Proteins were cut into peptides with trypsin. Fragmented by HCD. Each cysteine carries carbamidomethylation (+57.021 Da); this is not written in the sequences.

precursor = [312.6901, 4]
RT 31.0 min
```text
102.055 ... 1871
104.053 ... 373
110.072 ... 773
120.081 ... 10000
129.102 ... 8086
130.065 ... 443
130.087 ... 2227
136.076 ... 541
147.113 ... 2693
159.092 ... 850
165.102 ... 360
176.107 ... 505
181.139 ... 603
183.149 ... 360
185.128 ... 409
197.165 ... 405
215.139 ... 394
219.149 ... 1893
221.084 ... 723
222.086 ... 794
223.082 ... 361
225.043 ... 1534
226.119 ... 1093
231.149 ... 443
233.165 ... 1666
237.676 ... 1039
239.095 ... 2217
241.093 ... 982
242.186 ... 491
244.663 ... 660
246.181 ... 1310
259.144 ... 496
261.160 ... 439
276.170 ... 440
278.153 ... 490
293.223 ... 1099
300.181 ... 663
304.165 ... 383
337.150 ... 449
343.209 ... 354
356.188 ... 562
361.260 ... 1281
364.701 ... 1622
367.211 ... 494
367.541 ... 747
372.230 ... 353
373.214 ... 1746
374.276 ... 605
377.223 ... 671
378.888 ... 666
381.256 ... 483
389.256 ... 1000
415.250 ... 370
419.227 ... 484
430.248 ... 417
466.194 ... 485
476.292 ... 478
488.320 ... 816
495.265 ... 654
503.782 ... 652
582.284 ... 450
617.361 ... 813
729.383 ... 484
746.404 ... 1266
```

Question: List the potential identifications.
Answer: LKFLEENKVK
Est. probability: 99%
Other candidates: nothing close

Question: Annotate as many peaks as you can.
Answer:
102.06  immonium E
120.08  immonium F
129.10  y1-H2O
130.09  y1-NH3
147.11  y1
233.17  FL-CO internal
242.19  b2
244.66  y4++
246.18  y2
261.16  FL internal
276.17  KF internal
300.18  y5-H2O++
361.26  a3
364.70  y6-H2O++
372.23  b3-NH3
374.28  y3
378.89  y9+++
389.26  b3
430.25  y7++
488.32  y4
495.27  y8-NH3++
503.78  y8++
617.36  y5
729.38  y6-NH3
746.40  y6

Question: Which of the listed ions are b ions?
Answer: b2 and b3.

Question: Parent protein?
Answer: Arfaptin-1 (ARFIP1, P53367), residues 315 to 324.